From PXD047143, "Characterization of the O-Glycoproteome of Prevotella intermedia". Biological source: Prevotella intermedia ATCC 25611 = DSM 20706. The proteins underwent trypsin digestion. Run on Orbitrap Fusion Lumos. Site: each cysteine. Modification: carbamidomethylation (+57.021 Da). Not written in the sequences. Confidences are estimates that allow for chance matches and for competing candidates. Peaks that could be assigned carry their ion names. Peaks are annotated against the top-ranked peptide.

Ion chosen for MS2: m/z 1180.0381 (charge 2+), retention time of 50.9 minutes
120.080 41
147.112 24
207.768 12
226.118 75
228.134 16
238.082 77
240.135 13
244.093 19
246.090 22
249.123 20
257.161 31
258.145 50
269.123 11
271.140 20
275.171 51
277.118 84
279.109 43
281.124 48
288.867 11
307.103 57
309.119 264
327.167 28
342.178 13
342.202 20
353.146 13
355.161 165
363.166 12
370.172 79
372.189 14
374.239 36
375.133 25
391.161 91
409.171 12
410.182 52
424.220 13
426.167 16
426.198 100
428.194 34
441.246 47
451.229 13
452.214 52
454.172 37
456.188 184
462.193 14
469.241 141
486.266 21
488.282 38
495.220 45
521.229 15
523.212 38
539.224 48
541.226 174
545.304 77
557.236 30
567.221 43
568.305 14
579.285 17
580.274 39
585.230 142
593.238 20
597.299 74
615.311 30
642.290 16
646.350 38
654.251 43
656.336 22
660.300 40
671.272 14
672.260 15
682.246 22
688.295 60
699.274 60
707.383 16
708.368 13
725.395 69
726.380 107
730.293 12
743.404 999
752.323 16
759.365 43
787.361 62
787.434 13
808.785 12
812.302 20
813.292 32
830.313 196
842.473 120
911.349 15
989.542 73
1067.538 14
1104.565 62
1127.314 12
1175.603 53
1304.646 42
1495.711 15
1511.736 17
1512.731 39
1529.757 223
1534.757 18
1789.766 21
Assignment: unidentified